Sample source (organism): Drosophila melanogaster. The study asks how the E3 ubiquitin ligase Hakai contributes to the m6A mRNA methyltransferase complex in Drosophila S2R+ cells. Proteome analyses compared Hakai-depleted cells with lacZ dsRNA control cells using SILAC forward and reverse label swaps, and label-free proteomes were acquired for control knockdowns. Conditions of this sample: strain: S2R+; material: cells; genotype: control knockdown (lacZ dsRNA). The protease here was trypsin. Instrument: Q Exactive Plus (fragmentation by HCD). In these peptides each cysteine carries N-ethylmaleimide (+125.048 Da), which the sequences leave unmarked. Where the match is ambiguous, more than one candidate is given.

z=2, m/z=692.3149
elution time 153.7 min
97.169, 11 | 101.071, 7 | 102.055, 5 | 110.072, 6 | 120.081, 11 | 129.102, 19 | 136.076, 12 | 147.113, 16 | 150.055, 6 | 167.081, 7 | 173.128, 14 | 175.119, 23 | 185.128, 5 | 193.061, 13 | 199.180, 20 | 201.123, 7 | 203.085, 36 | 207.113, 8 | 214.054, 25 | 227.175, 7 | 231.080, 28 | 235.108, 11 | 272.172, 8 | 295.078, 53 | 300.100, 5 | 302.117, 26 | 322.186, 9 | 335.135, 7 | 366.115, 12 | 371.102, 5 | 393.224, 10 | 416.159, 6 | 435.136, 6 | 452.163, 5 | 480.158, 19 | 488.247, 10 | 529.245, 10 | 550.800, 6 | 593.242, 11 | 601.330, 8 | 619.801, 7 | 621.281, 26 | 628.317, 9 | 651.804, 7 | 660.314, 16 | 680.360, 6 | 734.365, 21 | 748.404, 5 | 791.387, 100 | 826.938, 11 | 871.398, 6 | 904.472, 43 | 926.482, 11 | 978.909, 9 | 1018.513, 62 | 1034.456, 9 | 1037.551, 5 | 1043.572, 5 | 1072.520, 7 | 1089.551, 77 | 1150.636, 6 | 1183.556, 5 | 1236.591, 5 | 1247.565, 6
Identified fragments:
- y(1), 175.119
- y(2), 322.186
- y(3), 393.224
- y(4), 621.281
- y(5), 734.365
- y(6), 791.387
- y(7), 904.472
- y(8), 1018.513
- y(9), 1089.551
- y(10), 1236.591
- b(2), 295.078
- b(3), 366.115
- b(4), 480.158
- b(5), 593.242
- y(9)-NH3, 1072.520
- b(2)-CH4SO, 231.080
- b(3)-CH4SO, 302.117
- b(4)-CH4SO, 416.159
- b(5)-CH4SO, 529.245
- a(4), 452.163
- parent-CH4SO++, 660.314
- CA internal, 300.100
- immonium F, 120.081
Top candidate: M[Oxidation]M[Oxidation]ANLGLCAFR, very high, 99%
Elemental formula: C58H94N16O17S3; Mass error: +0.5 ppm; Share of listed intensity explained: 60%; Bond coverage: 10 of 10; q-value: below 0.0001; Protein match: Eukaryotic translation initiation factor 3 subunit C (eIF3c, A1ZAX1); Position in protein: 578-588; Measured neutral mass: 1382.615 Da; Stretches of unproven order: none